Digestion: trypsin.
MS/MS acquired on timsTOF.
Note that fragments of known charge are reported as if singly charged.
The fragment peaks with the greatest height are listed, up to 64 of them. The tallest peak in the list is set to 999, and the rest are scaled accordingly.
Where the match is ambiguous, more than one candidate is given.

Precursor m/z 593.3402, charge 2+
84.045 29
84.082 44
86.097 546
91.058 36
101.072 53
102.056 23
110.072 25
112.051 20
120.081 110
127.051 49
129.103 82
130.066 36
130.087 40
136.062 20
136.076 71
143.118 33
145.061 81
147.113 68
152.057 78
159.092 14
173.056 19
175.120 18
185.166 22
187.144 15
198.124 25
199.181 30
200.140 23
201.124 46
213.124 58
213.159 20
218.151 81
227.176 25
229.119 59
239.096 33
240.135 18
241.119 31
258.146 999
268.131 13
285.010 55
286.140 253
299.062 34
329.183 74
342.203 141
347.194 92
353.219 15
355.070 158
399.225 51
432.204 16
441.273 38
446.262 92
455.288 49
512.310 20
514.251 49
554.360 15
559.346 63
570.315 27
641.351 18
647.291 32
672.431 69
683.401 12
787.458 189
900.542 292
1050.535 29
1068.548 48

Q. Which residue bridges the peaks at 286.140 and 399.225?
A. Here the gap is 113.085, a match for leucine or isoleucine (L/I) with its residue mass of 113.084.

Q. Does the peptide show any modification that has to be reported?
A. Yes, report carbamidomethylation on the N-terminus.

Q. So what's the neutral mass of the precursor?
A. Taking the proton mass 1.00728 off the m/z and then multiplying by 2 gives 1184.666 Da.

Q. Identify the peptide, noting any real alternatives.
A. {"(+57.02)-DLLDLLVEAK": "85%"}

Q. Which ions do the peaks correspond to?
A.
84.045: imm(E-H2O)
84.082: imm(K-NH3)
86.097: imm(L/I)
102.056: imm(E)
129.103: y1-H2O
130.087: y1-NH3
145.061: a1
147.113: y1
173.056: b1
185.166: int LV-CO
199.181: int LL-CO
200.140: y2-H2O
201.124: y2-NH3
213.159: int LV
218.151: y2
227.176: int LL
229.119: int LD
258.146: a2
268.131: b2-H2O
286.140: b2
329.183: y3-H2O
342.203: int LLD
347.194: y3
399.225: b3
441.273: int DLLV
446.262: y4
455.288: int LLDL
514.251: b4
559.346: y5
672.431: y6
787.458: y7
900.542: y8

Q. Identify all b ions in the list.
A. b1, b2, b3 and b4.

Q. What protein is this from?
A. Putative ATP-dependent RNA helicase Pl10 (D1Pas1, P16381), residues 554 to 563 (other genes whose proteins hold it: 2).

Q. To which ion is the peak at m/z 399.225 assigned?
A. At m/z 399.225: b3, corresponding to the first 3 residues (DLL), charge 1+.